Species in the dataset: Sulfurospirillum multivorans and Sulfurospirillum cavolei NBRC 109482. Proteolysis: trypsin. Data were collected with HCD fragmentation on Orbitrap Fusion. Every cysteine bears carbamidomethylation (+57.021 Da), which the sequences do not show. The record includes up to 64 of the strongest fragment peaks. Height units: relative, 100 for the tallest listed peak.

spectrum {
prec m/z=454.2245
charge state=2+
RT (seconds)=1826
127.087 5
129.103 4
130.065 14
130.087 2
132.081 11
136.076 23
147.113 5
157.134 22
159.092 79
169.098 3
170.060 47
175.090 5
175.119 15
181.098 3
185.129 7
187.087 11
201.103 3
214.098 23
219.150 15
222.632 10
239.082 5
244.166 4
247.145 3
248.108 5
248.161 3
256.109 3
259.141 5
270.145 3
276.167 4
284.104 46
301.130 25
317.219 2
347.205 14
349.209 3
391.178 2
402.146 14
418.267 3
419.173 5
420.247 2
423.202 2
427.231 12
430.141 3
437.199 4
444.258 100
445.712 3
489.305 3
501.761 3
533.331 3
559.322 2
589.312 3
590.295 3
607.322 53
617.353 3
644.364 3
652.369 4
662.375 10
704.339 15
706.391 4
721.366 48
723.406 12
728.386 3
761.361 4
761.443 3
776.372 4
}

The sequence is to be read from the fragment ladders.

Precursor at m/z 454.2245 and 2+, hence neutral mass 906.434 Da.

y series, C-terminal residue first, counted from water plus a proton (19.018):
y1 175.119: +156.101 = R
y2 276.167: +101.048 = T
y3 347.205: +71.038 = A
y4 444.258: +97.053 = P
y5 607.322: +163.064 = Y
y6 721.366: +114.044 = N
Remaining mass between the last y ion and MH+: 186.08 = W

The peptide assignment is WNYPATR, for which the calculated mass is 906.435 Da.

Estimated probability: 99%
Ion assignments: 136.076 = immonium Y; 159.092 = immonium W; 169.098 = int. PA; 175.119 = y1; 222.632 = y4^2+; 259.141 = y2-NH3; 270.145 = int. PAT; 276.167 = y2; 284.104 = b2-NH3; 301.130 = b2; 347.205 = y3; 427.231 = y4-NH3; 444.258 = y4; 445.712 = precursor-NH3^2+; 589.312 = y5-H2O; 590.295 = y5-NH3; 607.322 = y5; 704.339 = y6-NH3; 721.366 = y6
Further peaks fit a co-eluting peptide: AIAYATGIK (2+), giving 147.113 = y1; 185.129 = b2; 317.219 = y3; 418.267 = y4; 489.305 = y5; 652.369 = y6; 723.406 = y7